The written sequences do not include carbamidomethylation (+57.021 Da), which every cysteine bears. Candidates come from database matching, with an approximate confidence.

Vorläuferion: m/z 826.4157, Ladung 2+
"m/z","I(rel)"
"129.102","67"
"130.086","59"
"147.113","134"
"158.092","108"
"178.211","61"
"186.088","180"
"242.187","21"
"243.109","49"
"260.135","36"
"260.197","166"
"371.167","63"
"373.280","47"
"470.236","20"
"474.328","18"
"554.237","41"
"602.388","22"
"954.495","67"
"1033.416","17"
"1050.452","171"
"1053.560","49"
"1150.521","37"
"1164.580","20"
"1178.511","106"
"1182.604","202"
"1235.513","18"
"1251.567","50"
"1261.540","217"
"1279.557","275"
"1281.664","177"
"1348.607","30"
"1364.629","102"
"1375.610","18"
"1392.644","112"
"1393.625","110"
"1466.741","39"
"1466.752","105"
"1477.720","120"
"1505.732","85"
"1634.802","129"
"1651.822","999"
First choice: NAGQVEVTNDGATILK + a sodium ion in place of a proton (+21.982 Da) (site open)
Match confidence: probable, 90%
Alternatives: -
Source protein: T-complex protein 1 subunit beta (LOC113508363, A0A7E5X1U5)
Observed mass: 1650.817 Da
Matched peaks:
  129.102 y1-18
  130.086 y1-17
  147.113 y1
  158.092 a2
  186.088 b2
  242.187 y2-18
  243.109 b3
  260.197 y2
  371.167 b4
  373.280 y3
  470.236 b5
  474.328 y4
  602.388 y6
  954.495 y9
  1033.416 b10-17
  1050.452 b10
  1053.560 y10
  1164.580 y11-18
  1178.511 b12
  1182.604 y11
  1251.567 a13
  1261.540 b13-18
  1279.557 b13
  1281.664 y12
  1375.610 b14-17
  1392.644 b14
  1466.741 y14
  1477.720 a15
  1505.732 b15
  1651.822 p

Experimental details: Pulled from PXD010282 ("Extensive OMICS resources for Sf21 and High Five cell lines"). Species in the dataset: Spodoptera frugiperda and Trichoplusia ni. Cleavage enzyme: trypsin. Fragment peaks have been charge-reduced to 1+ wherever their charge could be determined.